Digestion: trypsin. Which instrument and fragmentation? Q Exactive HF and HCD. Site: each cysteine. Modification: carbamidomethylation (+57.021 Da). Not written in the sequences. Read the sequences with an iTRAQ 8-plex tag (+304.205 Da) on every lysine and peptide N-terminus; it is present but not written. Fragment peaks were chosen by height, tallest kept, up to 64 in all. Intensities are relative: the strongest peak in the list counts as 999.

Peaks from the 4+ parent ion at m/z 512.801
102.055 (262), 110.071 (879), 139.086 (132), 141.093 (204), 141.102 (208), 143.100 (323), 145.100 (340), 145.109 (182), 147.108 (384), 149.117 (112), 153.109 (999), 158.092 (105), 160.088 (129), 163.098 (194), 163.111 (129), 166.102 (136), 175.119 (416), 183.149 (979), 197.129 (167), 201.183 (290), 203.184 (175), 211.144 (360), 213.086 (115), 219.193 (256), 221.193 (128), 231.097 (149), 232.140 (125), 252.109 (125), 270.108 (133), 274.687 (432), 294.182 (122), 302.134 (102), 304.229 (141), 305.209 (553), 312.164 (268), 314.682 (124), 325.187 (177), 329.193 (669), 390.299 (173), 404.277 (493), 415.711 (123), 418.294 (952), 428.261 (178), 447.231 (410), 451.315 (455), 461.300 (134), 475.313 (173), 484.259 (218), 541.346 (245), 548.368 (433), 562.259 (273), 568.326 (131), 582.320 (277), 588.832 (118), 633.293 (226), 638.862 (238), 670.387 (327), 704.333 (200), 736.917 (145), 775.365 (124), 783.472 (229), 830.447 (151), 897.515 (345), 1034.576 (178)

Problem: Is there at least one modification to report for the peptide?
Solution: No, none to report.

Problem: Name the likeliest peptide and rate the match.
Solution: IPLGTEVHNIELVPGR (confidence 0.99)

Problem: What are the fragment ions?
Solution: y1 at 175.12 | y2 at 232.14 | y3 at 329.19 | y4 at 428.26 | y5 at 541.35 | y6 at 670.39 | y7 at 783.47 | y8 at 897.52 | y9 at 1034.58 | b1 at 418.29 | y1-NH3 at 158.09 | y3-NH3 at 312.16 | a1 at 390.30 | immonium E at 102.06 | immonium H at 110.07

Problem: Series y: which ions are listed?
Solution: y1, y2, y3, y4, y5, y6, y7, y8 and y9.

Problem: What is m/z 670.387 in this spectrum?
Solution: The peak at m/z 670.387 is y6: the last 6 residues (ELVPGR), charge 1+.